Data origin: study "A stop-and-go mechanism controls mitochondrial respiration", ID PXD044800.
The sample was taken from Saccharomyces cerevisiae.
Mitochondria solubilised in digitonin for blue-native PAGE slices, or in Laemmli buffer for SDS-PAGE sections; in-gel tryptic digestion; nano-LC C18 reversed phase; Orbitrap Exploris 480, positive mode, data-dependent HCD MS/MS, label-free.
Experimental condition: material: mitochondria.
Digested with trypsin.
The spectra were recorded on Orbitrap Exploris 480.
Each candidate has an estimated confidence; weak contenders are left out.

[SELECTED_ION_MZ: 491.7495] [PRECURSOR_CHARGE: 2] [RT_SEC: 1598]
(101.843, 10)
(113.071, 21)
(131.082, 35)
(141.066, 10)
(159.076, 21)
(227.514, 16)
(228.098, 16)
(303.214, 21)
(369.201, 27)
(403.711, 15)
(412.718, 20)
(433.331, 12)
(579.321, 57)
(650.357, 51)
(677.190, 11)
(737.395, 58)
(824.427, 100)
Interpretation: GTSSAFEKR (99%)
Mods: none
Formula: C41H67N13O15
Cleavages seen: 5 of 8
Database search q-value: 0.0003
From protein: Small ribosomal subunit protein uS7m (RSM7, P47150)
Organism: Saccharomyces cerevisiae
Measured neutral mass: 981.484 Da
Residues whose order the peaks leave open: G1-T2, F6-E7, K8-R9
Fragment ions: 824.427: y7, 737.395: y6, 579.321: y4, 650.357: y5, 131.082: a2, 369.201: y6++, 159.076: b2, 303.214: y2, 412.718: y7++, 228.098: b3-H2O, 403.711: y7-H2O++, 141.066: b2-H2O